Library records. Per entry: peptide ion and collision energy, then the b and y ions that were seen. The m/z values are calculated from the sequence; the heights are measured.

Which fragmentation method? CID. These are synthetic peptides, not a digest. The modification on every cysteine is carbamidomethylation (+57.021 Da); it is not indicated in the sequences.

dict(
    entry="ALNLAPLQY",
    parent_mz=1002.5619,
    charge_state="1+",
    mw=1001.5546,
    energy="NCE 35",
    peaks=[(310.140,3,"y_2"),(483.293,8,"b_5"),(520.277,100,"y_4"),(580.345,2,"b_6"),(591.314,11,"y_5"),(693.429,7,"b_7"),(704.398,3,"y_6"),(818.441,4,"y_7"),(821.488,29,"b_8")]
)

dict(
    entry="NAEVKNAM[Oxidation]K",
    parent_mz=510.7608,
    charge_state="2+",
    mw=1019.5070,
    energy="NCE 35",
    peaks=[(147.113,1,"y_1"),(186.087,8,"b_2"),(294.148,2,"y_2"),(315.130,10,"b_3"),(353.699,3,"y_6++"),(364.190,1,"b_7++"),(365.185,2,"y_3"),(414.198,5,"b_4"),(418.221,9,"y_7++"),(437.708,4,"b_8++"),(453.739,16,"y_8++"),(479.228,100,"y_4"),(607.323,14,"y_5"),(656.336,2,"b_6"),(706.392,17,"y_6"),(727.373,3,"b_7"),(835.434,11,"y_7"),(874.409,8,"b_8"),(906.471,1,"y_8")]
)

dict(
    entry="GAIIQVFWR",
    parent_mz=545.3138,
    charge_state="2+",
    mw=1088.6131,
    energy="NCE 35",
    peaks=[(175.119,15,"y_1"),(242.150,17,"b_3"),(304.171,2,"y_4++"),(355.234,18,"b_4"),(361.198,32,"y_2"),(368.200,2,"y_5++"),(424.742,10,"y_6++"),(481.285,29,"y_7++"),(483.293,12,"b_5"),(508.267,38,"y_3"),(516.803,100,"y_8++"),(582.361,26,"b_6"),(607.335,28,"y_4"),(729.429,39,"b_7"),(735.394,51,"y_5"),(848.478,25,"y_6"),(915.509,25,"b_8"),(961.562,2,"y_7")]
)

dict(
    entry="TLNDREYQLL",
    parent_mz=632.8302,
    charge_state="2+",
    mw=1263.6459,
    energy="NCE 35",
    peaks=[(215.139,2,"b_2"),(245.186,11,"y_2"),(373.245,4,"y_3"),(444.209,1,"b_4"),(510.741,26,"b_8++"),(525.764,2,"y_8++"),(536.308,3,"y_4"),(567.283,100,"b_9++"),(600.310,3,"b_5"),(729.353,4,"b_6"),(821.452,1,"y_6"),(892.416,12,"b_7"),(936.479,1,"y_7"),(1020.474,39,"b_8"),(1050.521,10,"y_8"),(1133.559,4,"b_9")]
)

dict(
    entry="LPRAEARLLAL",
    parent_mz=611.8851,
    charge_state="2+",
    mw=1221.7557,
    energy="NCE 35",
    peaks=[(203.139,2,"y_2"),(211.144,1,"b_2"),(367.245,4,"b_3"),(397.735,12,"b_7++"),(438.282,2,"b_4"),(454.277,6,"b_8++"),(506.817,19,"y_9++"),(510.819,9,"b_9++"),(546.338,15,"b_10++"),(555.343,100,"y_10++"),(567.325,29,"b_5"),(585.408,3,"y_5"),(638.362,2,"b_6"),(656.445,35,"y_6"),(785.488,4,"y_7"),(856.525,17,"y_8")]
)

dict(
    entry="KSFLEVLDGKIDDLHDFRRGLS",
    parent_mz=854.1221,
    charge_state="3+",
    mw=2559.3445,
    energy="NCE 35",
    peaks=[(368.217,7,"y_6++"),(425.730,1,"y_7++"),(432.257,2,"y_4"),(476.287,3,"b_4"),(494.260,2,"y_8++"),(550.802,33,"y_9++"),(559.316,1,"b_10++"),(588.358,3,"y_5"),(605.329,4,"b_5"),(608.315,18,"y_10++"),(665.829,8,"y_11++"),(673.372,2,"b_12++"),(704.398,7,"b_6"),(722.371,6,"y_12++"),(730.885,4,"b_13++"),(735.426,16,"y_6"),(786.418,7,"y_13++"),(787.427,7,"b_14++"),(814.929,100,"y_14++"),(817.482,14,"b_7"),(872.442,23,"y_15++"),(913.470,7,"b_16++"),(928.984,47,"y_16++"),(932.509,14,"b_8"),(978.518,46,"y_17++"),(987.004,1,"b_17++"),(987.512,1,"y_8"),(989.530,1,"b_9"),(1043.040,32,"y_18++"),(1099.582,25,"y_19++"),(1100.596,19,"y_9"),(1117.625,1,"b_10"),(1143.105,2,"b_19++"),(1171.616,1,"b_20++"),(1173.116,25,"y_20++"),(1215.623,6,"y_10"),(1216.632,36,"y_21++"),(1230.709,1,"b_11"),(1345.736,6,"b_12"),(1443.734,1,"y_12"),(1460.763,7,"b_13")]
)